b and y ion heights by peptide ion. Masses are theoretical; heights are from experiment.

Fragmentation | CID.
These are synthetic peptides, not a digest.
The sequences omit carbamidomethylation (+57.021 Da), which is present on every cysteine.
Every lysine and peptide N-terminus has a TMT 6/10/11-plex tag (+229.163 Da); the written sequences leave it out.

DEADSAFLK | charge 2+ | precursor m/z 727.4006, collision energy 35
345.197/23.0 (b1)
376.276/30.0 (y1)
474.240/23.0 (b2)
489.360/19.0 (y2)
490.784/5.0 (y7^2+)
545.277/14.0 (b3)
636.428/31.0 (y3)
660.304/100.0 (b4)
707.465/11.0 (y4)
747.336/9.0 (b5)
794.497/94.0 (y5)
818.373/16.0 (b6)
909.524/13.0 (y6)
965.441/23.0 (b7)
980.561/21.0 (y7)
1078.525/21.0 (b8)
1109.604/16.0 (y8)

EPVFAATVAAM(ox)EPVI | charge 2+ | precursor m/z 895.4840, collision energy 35
328.223/20.0 (y3)
359.213/6.0 (b1)
456.266/2.0 (b2)
457.266/10.0 (y4)
555.334/10.0 (b3)
604.301/15.0 (y5)
675.338/22.0 (y6)
702.402/8.0 (b4)
746.375/72.0 (y7)
773.440/24.0 (b5)
844.477/23.0 (b6)
845.444/42.0 (y8)
945.524/15.0 (b7)
946.491/14.0 (y9)
1017.529/7.0 (y10)
1044.593/100.0 (b8)
1088.566/4.0 (y11)
1115.630/42.0 (b9)
1186.667/30.0 (b10)
1235.634/8.0 (y12)
1333.702/21.0 (b11)
1334.702/11.0 (y13)
1431.755/5.0 (y14)
1462.745/59.0 (b12)
1559.798/2.0 (b13)

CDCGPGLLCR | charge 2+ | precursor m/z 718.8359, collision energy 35
335.150/3.0 (y2)
390.201/10.0 (b1)
448.234/5.0 (y3)
505.228/100.0 (b2)
561.318/5.0 (y4)
618.339/3.0 (y5)
665.258/19.0 (b3)
715.392/1.0 (y6)
722.280/2.0 (b4)
772.413/15.0 (y7)
819.333/1.0 (b5)
876.354/18.0 (b6)
932.444/95.0 (y8)
989.438/28.0 (b7)
1047.471/14.0 (y9)
1102.522/21.0 (b8)
1262.553/11.0 (b9)